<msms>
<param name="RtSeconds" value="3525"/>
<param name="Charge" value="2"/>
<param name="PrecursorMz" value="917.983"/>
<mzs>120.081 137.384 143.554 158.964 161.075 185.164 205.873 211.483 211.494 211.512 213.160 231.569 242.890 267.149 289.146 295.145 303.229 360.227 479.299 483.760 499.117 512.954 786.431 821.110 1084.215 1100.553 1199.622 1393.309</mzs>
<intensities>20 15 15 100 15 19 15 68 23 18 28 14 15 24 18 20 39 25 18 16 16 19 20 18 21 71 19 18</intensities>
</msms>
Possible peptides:
1) LVFFEVGEQPETVAAAK (prob. 90%)
Calculated monoisotopic mass: 1833.9513 Da
Explained intensity: 28%
Backbone bonds with an ion: 5 of 16
Taxon: Synechocystis sp.
Neutral mass: 1833.951 Da
Fragment ions: 1100.553 y11; 213.160 b2; 360.227 b3; 786.431 y8; 120.081 Imm-F; 185.164 a2; 1199.622 y12

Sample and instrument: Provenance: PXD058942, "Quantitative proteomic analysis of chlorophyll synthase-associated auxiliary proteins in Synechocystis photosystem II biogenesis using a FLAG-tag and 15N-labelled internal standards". Material from Synechocystis sp. PCC 6803 was analysed. Experimental condition: strain: FLAG-ChlG/ΔchlG/ΔhliC; genotype: FLAG-tagged ChlG, chlG deletion, hliC knockout; material: thylakoid membranes; treatment: high light (300 µmol photons m-2 s-1); time: 2 h high light; medium: BG11; extract: anti-FLAG pulldown of FLAG-ChlG complexes. The digestion used trypsin. The peptides were measured on Q Exactive HF.